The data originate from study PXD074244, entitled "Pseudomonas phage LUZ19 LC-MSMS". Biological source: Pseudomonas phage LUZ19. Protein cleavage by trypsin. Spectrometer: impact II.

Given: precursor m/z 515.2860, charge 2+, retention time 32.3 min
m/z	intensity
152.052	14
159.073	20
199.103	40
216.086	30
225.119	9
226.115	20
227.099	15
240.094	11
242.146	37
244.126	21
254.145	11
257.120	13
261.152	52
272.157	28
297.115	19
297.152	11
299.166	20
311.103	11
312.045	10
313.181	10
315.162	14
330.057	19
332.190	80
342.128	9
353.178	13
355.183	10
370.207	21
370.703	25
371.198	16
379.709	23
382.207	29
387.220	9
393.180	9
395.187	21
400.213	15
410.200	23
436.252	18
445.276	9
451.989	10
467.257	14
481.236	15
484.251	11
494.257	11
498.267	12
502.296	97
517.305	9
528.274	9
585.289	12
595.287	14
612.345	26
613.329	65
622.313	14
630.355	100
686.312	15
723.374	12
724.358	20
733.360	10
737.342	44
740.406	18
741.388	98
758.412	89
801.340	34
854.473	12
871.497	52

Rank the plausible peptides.
1) SALQQGLANK - 0.99

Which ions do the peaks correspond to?
261.152: y2
332.190: y3
445.276: y4
502.296: y5
630.355: y6
758.412: y7
379.709: y7++
871.497: y8
436.252: y8++
159.073: b2
272.157: b3
400.213: b4
528.274: b5
585.289: b6
244.126: y2-NH3
315.162: y3-NH3
613.329: y6-NH3
741.388: y7-NH3
371.198: y7-NH3++
854.473: y8-NH3
254.145: b3-H2O
382.207: b4-H2O
242.146: int(LQ)
257.120: int(QQ)
370.207: int(LQQ)

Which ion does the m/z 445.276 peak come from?
The peak at m/z 445.276 is assigned to y4, which represents the last 4 residues (LANK), charge 1+.

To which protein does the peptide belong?
Internal virion protein (gp35, A9J7C2), residues 14 to 23.